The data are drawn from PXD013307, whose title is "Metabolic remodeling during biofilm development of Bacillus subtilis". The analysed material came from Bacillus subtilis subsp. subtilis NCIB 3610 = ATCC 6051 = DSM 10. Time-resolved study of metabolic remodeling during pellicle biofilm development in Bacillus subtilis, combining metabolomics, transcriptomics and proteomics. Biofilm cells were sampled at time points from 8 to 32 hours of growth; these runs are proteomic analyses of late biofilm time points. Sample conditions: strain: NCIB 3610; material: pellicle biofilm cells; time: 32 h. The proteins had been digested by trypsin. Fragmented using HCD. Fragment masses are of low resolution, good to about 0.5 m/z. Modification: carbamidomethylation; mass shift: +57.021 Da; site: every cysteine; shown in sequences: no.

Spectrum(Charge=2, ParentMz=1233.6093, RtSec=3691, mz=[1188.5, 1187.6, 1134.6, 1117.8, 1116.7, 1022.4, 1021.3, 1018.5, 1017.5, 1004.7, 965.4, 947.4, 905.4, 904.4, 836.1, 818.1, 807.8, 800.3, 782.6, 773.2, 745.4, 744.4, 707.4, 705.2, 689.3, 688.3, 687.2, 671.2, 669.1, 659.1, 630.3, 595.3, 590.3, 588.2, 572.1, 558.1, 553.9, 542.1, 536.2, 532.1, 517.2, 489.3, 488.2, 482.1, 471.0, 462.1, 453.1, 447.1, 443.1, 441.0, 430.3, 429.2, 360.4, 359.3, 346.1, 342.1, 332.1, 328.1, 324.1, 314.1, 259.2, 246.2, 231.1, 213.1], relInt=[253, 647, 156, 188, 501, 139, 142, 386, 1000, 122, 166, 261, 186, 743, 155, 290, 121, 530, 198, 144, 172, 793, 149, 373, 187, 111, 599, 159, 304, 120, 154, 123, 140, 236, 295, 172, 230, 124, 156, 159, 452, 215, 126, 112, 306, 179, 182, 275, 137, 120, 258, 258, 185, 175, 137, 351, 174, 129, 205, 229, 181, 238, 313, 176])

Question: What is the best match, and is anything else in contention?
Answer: EETETDLFGEQAVLCGGLSALVK, 0.99

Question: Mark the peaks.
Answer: 231.1 a2, 246.2 y2, 332.1 a3, 342.1 b3-H2O, 359.3 y3, 430.3 y4, 471.0 b4-H2O, 517.2 y5, 572.1 b5-H2O, 630.3 y6, 687.2 y7 or b6-H2O, 705.2 b6, 744.4 y8, 745.4 y8 iso1, 800.3 b7-H2O, 904.4 y9, 905.4 y9 iso1, 947.4 b8-H2O, 965.4 b8, 1017.5 y10, 1018.5 y10 iso1, 1116.7 y11, 1117.8 y11 iso1, 1187.6 y12, 1188.5 y12 iso1

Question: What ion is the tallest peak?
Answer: Ion: y10. m/z: 1017.5. Corresponds to the last 10 residues (LCGGLSALVK), charge 1+.